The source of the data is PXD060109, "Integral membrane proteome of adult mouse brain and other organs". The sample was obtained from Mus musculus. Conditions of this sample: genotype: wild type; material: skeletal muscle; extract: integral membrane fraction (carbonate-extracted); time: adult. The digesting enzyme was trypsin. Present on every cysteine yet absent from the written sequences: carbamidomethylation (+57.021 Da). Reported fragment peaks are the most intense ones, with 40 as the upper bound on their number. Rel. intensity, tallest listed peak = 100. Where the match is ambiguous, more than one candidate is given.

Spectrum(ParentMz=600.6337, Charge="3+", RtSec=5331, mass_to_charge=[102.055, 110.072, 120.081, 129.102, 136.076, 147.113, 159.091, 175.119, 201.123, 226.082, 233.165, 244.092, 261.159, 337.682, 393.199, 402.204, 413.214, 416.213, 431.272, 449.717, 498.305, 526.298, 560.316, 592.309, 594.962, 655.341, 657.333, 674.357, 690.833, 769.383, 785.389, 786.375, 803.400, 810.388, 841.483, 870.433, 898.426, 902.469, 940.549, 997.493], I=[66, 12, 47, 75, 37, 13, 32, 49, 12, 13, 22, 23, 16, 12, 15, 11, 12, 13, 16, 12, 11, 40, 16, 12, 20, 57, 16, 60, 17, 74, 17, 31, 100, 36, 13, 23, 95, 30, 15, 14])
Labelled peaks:
  803.400 y6
  898.426 b7
  769.383 b6
  102.055 imm E
  674.357 y5
  655.341 b5
  175.119 y1
  526.298 b4
  786.375 y6-NH3
  902.469 y7
  870.433 a7
  244.092 internal EN
  594.962 p-NH3^3
  785.389 y6-H2O
  431.272 y3
  560.316 y4
  657.333 y5-NH3
  393.199 y6-H2O^2
  997.493 b8
  226.082 internal EN-H2O
  413.214 b3
  337.682 y5^2
  449.717 b7^2
  402.204 y6^2
  498.305 a4
Best candidate: [Formyl]-VRELENEVENEQKR, probability 0.85; else anything else, probability 0.15
Modifications: formylation on the N-terminus | Calculated mass: 1798.8810 Da | Matched intensity: 69% | Cleavages seen: 10 of 13